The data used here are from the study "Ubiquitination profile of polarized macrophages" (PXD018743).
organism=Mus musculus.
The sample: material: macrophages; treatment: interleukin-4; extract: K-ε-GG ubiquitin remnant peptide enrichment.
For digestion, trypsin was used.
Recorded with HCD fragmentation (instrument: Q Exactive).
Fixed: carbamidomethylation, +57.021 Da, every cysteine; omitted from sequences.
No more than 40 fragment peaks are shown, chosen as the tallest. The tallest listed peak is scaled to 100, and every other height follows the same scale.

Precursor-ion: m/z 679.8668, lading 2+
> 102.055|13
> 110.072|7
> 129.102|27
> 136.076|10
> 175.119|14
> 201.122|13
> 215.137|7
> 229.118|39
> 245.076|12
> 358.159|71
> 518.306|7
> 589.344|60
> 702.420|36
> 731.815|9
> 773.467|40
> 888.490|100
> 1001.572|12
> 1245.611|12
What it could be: {"IDEIDAIATK[GG]R": "very high, 99%"}
Modified residues: a diglycine remnant of ubiquitin on K10 | Chemical formula: C57H99N17O21 | Calculated monoisotopic mass: 1357.7201 Da | Mass error: -0.8 ppm | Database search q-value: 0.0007 | Organism: Mus musculus | Observed mass: 1357.719 Da | Specificity: one end was not made by the enzyme | Order taken from the database: I1-D2, T9-K10
Peaks accounted for:
> 102.055|13 <imm(E)>
> 110.072|7 <unassigned>
> 129.102|27 <unassigned>
> 136.076|10 <unassigned>
> 175.119|14 <y1>
> 201.122|13 <a2>
> 215.137|7 <unassigned>
> 229.118|39 <b2>
> 245.076|12 <internal DE>
> 358.159|71 <b3>
> 518.306|7 <y3>
> 589.344|60 <y4>
> 702.420|36 <y5>
> 731.815|9 <unassigned>
> 773.467|40 <y6>
> 888.490|100 <y7>
> 1001.572|12 <y8>
> 1245.611|12 <unassigned>